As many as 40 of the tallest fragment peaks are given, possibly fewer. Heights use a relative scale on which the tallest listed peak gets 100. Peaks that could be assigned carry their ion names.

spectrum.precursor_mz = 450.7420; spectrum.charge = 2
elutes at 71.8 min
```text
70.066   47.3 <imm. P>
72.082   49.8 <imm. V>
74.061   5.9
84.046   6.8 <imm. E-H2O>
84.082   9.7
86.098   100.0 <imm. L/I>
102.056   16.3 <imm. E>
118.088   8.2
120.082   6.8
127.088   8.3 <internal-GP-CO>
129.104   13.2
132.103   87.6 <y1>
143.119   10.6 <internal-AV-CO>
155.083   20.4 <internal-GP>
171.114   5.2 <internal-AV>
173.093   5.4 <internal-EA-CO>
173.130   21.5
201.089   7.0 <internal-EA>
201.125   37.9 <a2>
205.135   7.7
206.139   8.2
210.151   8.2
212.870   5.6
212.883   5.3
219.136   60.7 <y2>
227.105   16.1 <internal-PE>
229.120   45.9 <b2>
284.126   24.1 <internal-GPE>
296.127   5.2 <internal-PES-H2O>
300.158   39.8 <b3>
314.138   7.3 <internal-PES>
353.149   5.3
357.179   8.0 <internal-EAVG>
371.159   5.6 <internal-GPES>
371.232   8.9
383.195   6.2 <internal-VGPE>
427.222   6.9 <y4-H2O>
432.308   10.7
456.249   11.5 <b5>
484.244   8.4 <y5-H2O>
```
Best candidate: VEAVGPESL
P(correct): 0.99
Competing matches: none close
Formula: C39H65N9O15 | Theoretical neutral mass: 899.4600 Da | Mass error: +10.5 ppm | Backbone bonds with an ion: 5 of 8 | Protein match: Rho family-interacting cell polarization regulator 1 (RIPOR1, Q6ZS17) | Residues: 469-477 | Organism: Homo sapiens | Measured neutral mass: 899.469 Da

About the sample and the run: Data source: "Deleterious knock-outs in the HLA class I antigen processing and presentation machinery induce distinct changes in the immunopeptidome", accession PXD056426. Organism(s): Homo sapiens. Experimental condition: strain: HAP1; material: cultured cells; extract: HLA class I immunopeptides (W6/32 immunoprecipitation). Protease: none. How were the spectra acquired? On Q Exactive HF, using HCD.